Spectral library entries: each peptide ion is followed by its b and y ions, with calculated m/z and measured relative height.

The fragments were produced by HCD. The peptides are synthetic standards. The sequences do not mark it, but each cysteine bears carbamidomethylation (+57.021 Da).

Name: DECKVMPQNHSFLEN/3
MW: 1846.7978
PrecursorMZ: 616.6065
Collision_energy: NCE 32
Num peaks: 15
133.0608 100 y1
245.0768 10 b2
262.1034 8 y2
405.1075 16 b3
533.2025 7 b4
620.2659 7 b10²⁺
632.2708 23 b5
663.7819 18 b11²⁺
722.3561 3 y12²⁺
737.3161 15 b12²⁺
763.3113 17 b6
793.8582 9 b13²⁺
858.3795 4 b14²⁺
1085.5011 3 y9
1102.4656 2 b9

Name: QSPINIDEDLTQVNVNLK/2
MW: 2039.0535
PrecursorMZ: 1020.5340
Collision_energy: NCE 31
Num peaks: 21
147.1128 19 y1
216.0979 28 b2
260.1969 22 y2
313.1506 17 b3
374.2398 65 y3
426.2347 11 b4
473.3082 28 y4
540.2776 11 b5
587.3511 89 y5
686.4196 40 y6
814.4781 29 y7
912.9887 14 y16²⁺
915.5258 50 y8
1028.6099 28 y9
1125.5422 7 b10
1143.6368 33 y10
1272.6794 29 y11
1387.7063 100 y12
1500.7904 28 y13
1614.8334 29 y14
1824.9702 7 y16

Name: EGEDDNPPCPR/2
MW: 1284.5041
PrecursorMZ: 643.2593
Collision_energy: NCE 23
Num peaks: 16
272.1717 21 y2
313.6576 8 y5²⁺
316.1139 2 b3
431.1409 2 b4
432.2024 4 y3
529.2551 20 y4
546.1678 6 b5
550.2273 2 y9²⁺
578.7380 1 y10²⁺
626.3079 100 y5
660.2108 11 b6
740.3508 12 y6
757.2635 2 b7
855.3777 5 y7
970.4047 7 y8
1014.3469 4 b9

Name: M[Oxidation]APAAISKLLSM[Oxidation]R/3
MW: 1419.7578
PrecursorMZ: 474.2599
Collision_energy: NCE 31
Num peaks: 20
175.1190 10 y1
219.0798 21 b2
318.1809 5 y5²⁺
322.1544 2 y2
382.2284 3 y6²⁺
387.1697 2 b4
409.1864 16 y3
425.7444 5 y7²⁺
458.2068 3 b5
482.2864 6 y8²⁺
517.8050 14 y9²⁺
522.2704 22 y4
553.3235 18 y10²⁺
601.8499 100 y11²⁺
635.3545 17 y5
637.3685 11 y12²⁺
763.4495 6 y6
850.4815 14 y7
963.5656 3 y8
1034.6027 2 y9

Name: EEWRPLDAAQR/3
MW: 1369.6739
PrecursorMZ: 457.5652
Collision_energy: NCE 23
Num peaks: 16
175.1190 9 y1
187.6110 4 y3²⁺
223.1295 7 y4²⁺
259.0925 6 b2
280.6430 5 y5²⁺
303.1775 18 y2
374.2146 36 y3
385.7114 26 y7²⁺
445.2518 42 y4
463.7620 65 y8²⁺
556.8016 100 y9²⁺
560.2787 74 y5
601.2729 2 b4
621.3229 8 y10²⁺
673.3628 6 y6
770.4155 15 y7

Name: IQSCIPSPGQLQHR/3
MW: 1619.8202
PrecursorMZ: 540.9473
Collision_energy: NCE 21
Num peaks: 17
175.1190 2 y1
242.1499 32 b2
329.1819 3 b3
418.2303 9 y7²⁺
440.2365 2 y3
489.2126 2 b4
510.2727 29 y9²⁺
553.3205 1 y4
566.8147 5 y10²⁺
602.2966 3 b5
646.8300 8 y11²⁺
690.3461 100 y12²⁺
738.4006 1 y6
754.3754 8 y13²⁺
786.3815 1 b7
835.4533 5 y7
1019.5381 8 y9

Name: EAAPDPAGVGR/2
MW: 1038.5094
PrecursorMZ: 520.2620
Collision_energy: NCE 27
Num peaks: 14
201.0870 22 b2
232.1404 7 y2
272.1241 12 b3
278.6637 20 y6²⁺
331.2088 2 y3
336.1772 3 y7²⁺
384.7036 100 y8²⁺
388.2303 10 y4
420.2221 31 y9²⁺
459.2674 3 y5
556.3202 83 y6
671.3471 12 y7
768.3999 70 y8
839.4370 9 y9